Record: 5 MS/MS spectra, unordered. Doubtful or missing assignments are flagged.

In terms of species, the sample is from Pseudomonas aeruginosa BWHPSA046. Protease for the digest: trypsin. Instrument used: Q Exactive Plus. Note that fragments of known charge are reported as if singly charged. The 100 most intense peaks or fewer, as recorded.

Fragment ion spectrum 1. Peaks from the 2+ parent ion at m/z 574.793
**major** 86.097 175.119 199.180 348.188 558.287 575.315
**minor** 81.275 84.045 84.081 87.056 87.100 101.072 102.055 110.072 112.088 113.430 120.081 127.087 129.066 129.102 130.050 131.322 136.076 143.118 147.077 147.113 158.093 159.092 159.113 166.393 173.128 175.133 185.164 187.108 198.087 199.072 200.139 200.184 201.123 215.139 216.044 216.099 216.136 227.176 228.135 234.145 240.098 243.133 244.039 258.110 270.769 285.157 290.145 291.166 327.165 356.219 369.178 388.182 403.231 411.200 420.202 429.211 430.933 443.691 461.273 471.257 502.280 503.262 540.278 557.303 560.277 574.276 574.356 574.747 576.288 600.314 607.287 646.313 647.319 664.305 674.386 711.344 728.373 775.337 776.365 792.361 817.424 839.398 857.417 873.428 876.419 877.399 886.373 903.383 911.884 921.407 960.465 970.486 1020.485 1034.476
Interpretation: LLEQGGM(+15.99)LDR at M+1 (confidence 99%)
Theoretical neutral mass: 1146.5703 Da
Matched intensity: 29%
Ions assigned: 84.045 (immonium E-H2O), 86.097 (immonium L/I), 87.100 (immonium L/I isotope), 101.072 (immonium Q), 102.055 (immonium E), 112.088 (immonium R-NH3), 158.093 (y_1-NH3), 175.119 (y_1), 199.180 (a_2), 200.184 (a_2 isotope), 227.176 (b_2), 290.145 (y_2), 356.219 (b_3), 403.231 (y_3), 607.287 (y_5), 664.305 (y_6), 775.337 (y_7-NH3), 792.361 (y_7), 903.383 (y_8-H2O), 921.407 (y_8), 1034.476 (y_9)

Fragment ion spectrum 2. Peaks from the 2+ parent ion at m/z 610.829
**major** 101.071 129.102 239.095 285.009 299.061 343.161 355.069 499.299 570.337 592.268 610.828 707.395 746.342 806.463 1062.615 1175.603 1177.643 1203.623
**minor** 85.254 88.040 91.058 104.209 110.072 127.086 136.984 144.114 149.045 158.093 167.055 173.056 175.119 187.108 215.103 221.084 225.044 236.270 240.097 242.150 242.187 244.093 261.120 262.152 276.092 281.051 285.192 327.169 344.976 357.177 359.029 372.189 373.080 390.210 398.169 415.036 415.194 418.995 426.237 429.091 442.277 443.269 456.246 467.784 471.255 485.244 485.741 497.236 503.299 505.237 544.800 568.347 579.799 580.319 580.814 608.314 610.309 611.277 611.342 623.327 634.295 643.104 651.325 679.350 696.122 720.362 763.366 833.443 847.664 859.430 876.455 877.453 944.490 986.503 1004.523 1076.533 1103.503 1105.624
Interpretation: DGAK(+43.01)VHAGPAVR (confidence 85%) / something else (confidence 15%)
Theoretical neutral mass: 1219.6422 Da
Matched intensity: 25%
Source protein: Dihydrolipoyllysine-residue acetyltransferase component of pyruvate dehydrogenase complex (aceF, Q59638)
Ions assigned: 88.040 (a_1), 110.072 (immonium H), 158.093 (y_1-NH3), 173.056 (b_2), 175.119 (y_1), 244.093 (b_3), 398.169 (b_4-NH3), 415.194 (b_4), 442.277 (y_4), 497.236 (b_5-NH3), 499.299 (y_5), 544.800 (y_11-NH3++), 570.337 (y_6), 610.828 (precursor++), 623.327 (a_6), 634.295 (b_6-NH3), 651.325 (b_6), 707.395 (y_7), 806.463 (y_8), 1105.624 (y_11)

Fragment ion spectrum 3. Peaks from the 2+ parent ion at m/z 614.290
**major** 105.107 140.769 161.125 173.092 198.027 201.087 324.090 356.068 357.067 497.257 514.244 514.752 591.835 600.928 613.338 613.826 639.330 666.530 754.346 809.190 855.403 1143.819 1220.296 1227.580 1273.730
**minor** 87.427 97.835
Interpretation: AETATDAAH(+57.02)QR (confidence 70%) / something else (confidence 30%)
Ions assigned: 173.092 (a_2), 201.087 (b_2), 497.257 (y_3), 514.244 (y_9++), 639.330 (y_5), 754.346 (y_6), 855.403 (y_7)

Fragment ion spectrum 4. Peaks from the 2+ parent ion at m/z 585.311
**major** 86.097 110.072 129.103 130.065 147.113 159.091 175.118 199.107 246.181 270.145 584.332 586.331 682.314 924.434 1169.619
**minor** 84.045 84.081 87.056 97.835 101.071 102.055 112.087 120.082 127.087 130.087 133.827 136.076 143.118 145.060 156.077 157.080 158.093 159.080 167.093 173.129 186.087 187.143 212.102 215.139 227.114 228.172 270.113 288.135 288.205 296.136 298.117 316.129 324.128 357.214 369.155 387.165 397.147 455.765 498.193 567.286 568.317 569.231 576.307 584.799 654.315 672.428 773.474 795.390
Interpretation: SGS(+27.99)HTALIEVK (confidence 70%) / (+27.99)-SGSHTALIEVK (confidence 15%) / S(+27.99)GSHTALIEVK (confidence 5%)
Same sequence; the site is what is uncertain.
Ions assigned, assuming the first: 84.045 (immonium E-H2O), 84.081 (immonium K-NH3), 86.097 (immonium L/I), 102.055 (immonium E), 110.072 (immonium H), 129.103 (y_1-H2O), 130.087 (y_1-NH3), 145.060 (b_2), 147.113 (y_1), 228.172 (y_2-H2O), 246.181 (y_2), 357.214 (y_3-H2O), 397.147 (b_4), 455.765 (y_8++), 498.193 (b_5), 569.231 (b_6), 576.307 (precursor-H2O++), 654.315 (a_7), 672.428 (y_6), 682.314 (b_7), 773.474 (y_7), 795.390 (b_8), 924.434 (b_9), 1169.619 (precursor)

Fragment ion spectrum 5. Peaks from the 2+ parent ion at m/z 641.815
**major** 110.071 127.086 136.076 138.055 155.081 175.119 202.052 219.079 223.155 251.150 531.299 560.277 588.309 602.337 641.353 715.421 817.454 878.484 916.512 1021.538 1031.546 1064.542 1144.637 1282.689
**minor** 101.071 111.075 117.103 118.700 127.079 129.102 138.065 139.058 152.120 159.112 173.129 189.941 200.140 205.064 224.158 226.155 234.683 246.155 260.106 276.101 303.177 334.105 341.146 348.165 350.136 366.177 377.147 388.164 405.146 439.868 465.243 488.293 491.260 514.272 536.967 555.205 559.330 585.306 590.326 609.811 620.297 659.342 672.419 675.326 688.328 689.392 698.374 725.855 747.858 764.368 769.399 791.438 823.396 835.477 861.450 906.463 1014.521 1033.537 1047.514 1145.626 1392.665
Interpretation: AM(+15.99)GEYLAGK(+43.01)GAR (confidence 90%)
Theoretical neutral mass: 1281.6136 Da
Matched intensity: 27%
Ions assigned: 136.076 (immonium Y), 155.081 (b_2-CH4SO), 175.119 (y_1), 219.079 (b_2), 246.155 (y_2), 276.101 (b_3), 303.177 (y_3), 334.105 (internal-M(+15.99)GE), 341.146 (b_4-CH4SO), 350.136 (internal-GEY), 377.147 (a_4), 405.146 (b_4), 514.272 (y_5-NH3), 531.299 (y_5), 585.306 (y_6-NH3), 602.337 (y_6), 609.811 (precursor-CH4SO++), 688.328 (b_7-CH4SO), 715.421 (y_7), 861.450 (y_8-NH3), 878.484 (y_8), 1047.514 (y_10-NH3), 1064.542 (y_10)